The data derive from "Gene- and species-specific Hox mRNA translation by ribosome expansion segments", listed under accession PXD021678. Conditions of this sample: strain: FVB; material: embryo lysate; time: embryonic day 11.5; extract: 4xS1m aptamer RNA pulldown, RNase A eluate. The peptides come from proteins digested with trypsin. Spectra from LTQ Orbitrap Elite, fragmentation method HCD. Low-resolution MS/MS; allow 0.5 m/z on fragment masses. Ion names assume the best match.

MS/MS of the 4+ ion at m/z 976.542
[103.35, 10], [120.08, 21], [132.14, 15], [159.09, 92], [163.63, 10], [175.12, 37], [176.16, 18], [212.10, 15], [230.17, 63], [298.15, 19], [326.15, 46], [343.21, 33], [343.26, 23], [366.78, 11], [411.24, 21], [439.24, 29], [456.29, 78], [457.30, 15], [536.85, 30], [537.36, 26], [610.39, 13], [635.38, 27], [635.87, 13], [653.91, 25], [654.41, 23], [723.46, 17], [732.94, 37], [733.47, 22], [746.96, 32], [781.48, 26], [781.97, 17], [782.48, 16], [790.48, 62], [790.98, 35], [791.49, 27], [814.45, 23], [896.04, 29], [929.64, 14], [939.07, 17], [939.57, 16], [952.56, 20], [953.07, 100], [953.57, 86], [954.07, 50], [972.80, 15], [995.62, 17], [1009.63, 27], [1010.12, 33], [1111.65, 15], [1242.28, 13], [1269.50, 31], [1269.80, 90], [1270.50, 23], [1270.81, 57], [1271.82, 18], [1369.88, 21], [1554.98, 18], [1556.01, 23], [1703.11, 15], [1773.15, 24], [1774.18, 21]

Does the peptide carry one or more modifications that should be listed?
Yes: a TMT 6/10/11-plex tag on the N-terminus, a TMT 6/10/11-plex tag on K5 and a TMT 6/10/11-plex tag on K24.

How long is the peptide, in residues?
It has 29 residues.

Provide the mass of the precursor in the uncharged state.
Using (m/z − 1.00728) × 4, the mass is 3902.139 Da.

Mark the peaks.
175.12  y1
456.29  y4
1269.80  y9
635.38  y9^2
1554.98  y11
536.85  b6^2
610.39  b7^2
653.91  b8^2
746.96  b9^2
790.48  b10^2
896.04  b13^2
953.07  b14^2
1009.63  b15^2
1111.65  b24^3
326.15  y3-NH3
439.24  y4-NH3
939.57  b5-H2O
929.64  a5
343.21  y3 or b1
120.08  imm(F)
159.09  imm(W)
457.30  y4 isotope

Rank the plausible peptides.
(+229.16)-ISGIK(+229.16)DFSWSPGGNIIAFWVPEDK(+229.16)DIPAR
Probability correct: 0.99

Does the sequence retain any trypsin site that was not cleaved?
Cleavage did not occur after K5 and K24; the total is 2.

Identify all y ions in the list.
y1, y4, y9 and y11.